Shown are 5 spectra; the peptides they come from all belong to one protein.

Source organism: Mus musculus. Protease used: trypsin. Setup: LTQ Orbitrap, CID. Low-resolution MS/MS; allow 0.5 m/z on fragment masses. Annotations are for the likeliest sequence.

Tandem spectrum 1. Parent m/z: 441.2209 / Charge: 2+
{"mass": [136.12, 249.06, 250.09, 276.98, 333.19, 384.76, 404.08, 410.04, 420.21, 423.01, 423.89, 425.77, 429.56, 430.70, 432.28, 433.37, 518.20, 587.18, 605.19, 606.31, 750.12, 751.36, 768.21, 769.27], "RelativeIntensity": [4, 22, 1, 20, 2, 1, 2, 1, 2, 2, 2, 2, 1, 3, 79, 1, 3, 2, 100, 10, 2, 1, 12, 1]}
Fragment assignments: 518.20: y5 | 605.19: y6 +S | 768.21: y7 +Y | 276.98: b2 +IY | 750.12: y7-H2O | 249.06: a2 | 432.28: parent-H2O(2+) | 136.12: imm Y | 769.27: y7 13C
Match: IYSNAGEK (almost certain, 99%)

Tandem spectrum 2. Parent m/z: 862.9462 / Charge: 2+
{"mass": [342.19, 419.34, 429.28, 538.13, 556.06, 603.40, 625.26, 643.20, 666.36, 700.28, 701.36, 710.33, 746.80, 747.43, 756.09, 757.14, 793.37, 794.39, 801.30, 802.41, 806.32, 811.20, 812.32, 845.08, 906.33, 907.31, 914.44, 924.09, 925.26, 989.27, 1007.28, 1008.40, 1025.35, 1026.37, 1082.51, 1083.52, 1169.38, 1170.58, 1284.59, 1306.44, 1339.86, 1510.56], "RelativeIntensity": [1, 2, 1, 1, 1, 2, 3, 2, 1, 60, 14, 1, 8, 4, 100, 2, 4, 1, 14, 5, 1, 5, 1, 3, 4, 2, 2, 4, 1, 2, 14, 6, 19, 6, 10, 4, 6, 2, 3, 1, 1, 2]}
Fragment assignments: 419.34: y3 +PFR | 700.28: y6 +PPS | 801.30: y7 +T | 914.44: y8 +L | 1082.51: y10 +PA | 1284.59: y12 +DS | 1510.56: y14 +PE | 756.09: y14(2+) | 643.20: b6 | 811.20: b8 +PA | 1025.35: b10 +LT | 746.80: y14-H2O(2+) | 538.13: b5-H2O | 625.26: b6-H2O | 793.37: b8-H2O | 906.33: b9-H2O | 1007.28: b10-H2O | 701.36: y6 13C | 794.39: b8-H2O 13C | 802.41: y7 13C | 812.32: b8 13C | 1026.37: b10 13C | 1083.52: y10 13C
Match: LTPEDSPALTPPSPFR (almost certain, 99%)

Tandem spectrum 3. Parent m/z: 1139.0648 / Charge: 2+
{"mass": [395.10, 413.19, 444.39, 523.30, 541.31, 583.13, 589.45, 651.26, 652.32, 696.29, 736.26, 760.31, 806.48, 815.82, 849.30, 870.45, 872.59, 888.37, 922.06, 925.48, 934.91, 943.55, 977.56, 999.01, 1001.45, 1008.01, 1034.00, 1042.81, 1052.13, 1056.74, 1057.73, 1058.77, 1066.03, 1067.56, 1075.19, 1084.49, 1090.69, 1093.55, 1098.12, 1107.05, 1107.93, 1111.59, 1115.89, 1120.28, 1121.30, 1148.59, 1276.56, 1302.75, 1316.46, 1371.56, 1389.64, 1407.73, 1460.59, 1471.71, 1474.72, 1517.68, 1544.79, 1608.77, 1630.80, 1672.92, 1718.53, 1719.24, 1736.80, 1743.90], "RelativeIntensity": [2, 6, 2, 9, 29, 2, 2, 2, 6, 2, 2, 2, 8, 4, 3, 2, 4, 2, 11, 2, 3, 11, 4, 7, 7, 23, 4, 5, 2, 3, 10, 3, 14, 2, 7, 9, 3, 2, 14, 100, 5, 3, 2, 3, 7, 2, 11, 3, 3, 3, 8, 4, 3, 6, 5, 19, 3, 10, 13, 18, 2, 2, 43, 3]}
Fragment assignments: 541.31: y5 | 806.48: y7 +HQ | 943.55: y8 +H | 1276.56: y11 +FSV | 1389.64: y12 +L | 1460.59: y13 +A | 1517.68: y14 +G | 1630.80: y15 +I | 815.82: y15(2+) | 1743.90: y16 +I | 872.59: y16(2+) | 922.06: y17(2+) +V | 1008.01: y19(2+) +GD | 760.31: b7 | 888.37: b9 +GA | 1001.45: b10 +L | 1148.59: b11 +F | 1471.71: b14 +SVH | 1608.77: b15 +H | 1736.80: b16 +Q | 523.30: y5-H2O | 652.32: y6-NH3 | 925.48: y8-H2O | 1111.59: y10-H2O | 999.01: y19-H2O(2+) | 870.45: b9-H2O | 1066.03: b20(2+) or y20(2+)
Match: M[Oxidation]DGDVIIGALFSVHHQPPAEK (almost certain, 99%)

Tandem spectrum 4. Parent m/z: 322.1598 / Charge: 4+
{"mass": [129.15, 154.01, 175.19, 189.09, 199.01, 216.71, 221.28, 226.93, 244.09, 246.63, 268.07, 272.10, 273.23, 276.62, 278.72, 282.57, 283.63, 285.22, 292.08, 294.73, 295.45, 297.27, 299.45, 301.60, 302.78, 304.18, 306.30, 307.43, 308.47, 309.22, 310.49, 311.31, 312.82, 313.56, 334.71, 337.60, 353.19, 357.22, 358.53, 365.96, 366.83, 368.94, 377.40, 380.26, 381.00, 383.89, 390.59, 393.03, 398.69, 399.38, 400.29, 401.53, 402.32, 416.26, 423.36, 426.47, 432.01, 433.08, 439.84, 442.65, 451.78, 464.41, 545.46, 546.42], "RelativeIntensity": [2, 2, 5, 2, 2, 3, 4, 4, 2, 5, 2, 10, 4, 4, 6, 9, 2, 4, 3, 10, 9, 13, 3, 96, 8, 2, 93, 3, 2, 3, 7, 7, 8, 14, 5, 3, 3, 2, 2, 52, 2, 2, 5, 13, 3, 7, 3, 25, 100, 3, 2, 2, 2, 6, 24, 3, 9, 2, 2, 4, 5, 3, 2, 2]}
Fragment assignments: 432.01: y3 +PC[Carbamidomethyl]R | 423.36: y7(2+) | 282.57: y7(3+) | 301.60: y8(3+) +G | 380.26: y10(3+) +HV | 383.89: b3 +M[Oxidation]HV | 365.96: y6(2+) or b3-H2O | 433.08: y3 13C
Match: M[Oxidation]HVGDGKLPC[Carbamidomethyl]R (almost certain, 99%)

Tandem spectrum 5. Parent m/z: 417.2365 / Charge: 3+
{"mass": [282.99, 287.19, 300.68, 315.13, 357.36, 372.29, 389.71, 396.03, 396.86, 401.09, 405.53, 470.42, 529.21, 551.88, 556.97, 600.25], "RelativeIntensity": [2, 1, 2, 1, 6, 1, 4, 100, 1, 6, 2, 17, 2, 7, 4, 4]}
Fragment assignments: 401.09: y3 +PER | 600.25: y5 +AK | 357.36: y6(2+) +I | 470.42: y8(2+) +II | 551.88: y9(2+) +Y | 282.99: a2 | 396.03: a3
Match: M[Oxidation]YIIIAKPER (almost certain, 99%)

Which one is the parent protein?
Metabotropic glutamate receptor 1 (Grm1, P97772).

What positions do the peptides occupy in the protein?
MDGDVIIGALFSVHHQPPAEK (41-61), IYSNAGEK (261-268), MYIIIAKPER (835-844), MHVGDGKLPCR (858-868), LTPEDSPALTPPSPFR (1142-1157).

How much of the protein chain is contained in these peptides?
In residues: 66 of 1199, or 6%.